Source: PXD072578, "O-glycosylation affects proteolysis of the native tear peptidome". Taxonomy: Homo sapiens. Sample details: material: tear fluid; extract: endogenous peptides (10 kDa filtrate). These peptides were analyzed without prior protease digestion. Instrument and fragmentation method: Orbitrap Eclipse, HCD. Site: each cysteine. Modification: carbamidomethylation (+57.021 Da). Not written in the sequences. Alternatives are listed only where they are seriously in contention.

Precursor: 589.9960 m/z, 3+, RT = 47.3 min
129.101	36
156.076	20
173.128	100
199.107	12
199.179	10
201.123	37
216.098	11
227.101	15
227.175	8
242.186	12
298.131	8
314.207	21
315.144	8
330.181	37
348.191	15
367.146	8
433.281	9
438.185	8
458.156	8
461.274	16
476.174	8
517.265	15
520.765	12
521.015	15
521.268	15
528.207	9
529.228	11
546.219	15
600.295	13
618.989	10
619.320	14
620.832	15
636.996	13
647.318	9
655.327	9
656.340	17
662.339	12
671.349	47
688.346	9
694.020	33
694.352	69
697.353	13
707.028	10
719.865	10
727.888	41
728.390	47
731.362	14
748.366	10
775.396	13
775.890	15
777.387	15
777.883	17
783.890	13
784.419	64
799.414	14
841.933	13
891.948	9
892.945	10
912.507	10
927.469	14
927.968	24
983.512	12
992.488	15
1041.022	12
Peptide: SILLTEQALAKAGKGMH
Probability correct: 99%
Lower-ranked matches: n/a
Mods: none
Formula: C77H134N22O23S
Error: -2.9 ppm
Share of listed intensity explained: 32%
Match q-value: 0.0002
Protein match: Extracellular glycoprotein lacritin (LACRT, Q9GZZ8)
Residues: 91-107
Observed mass: 1766.966 Da
Order taken from the database: S1-I2, E6-A8, A12-M16
Fragment ions:
y1 156.076
y6 600.295
y7 728.390
y8 799.414
y9 912.507
y12 2+ 620.832
y13 2+ 671.349
y14 2+ 727.888
b2 201.123
b3 314.207
y13-H2O 2+ 662.339
a2 173.128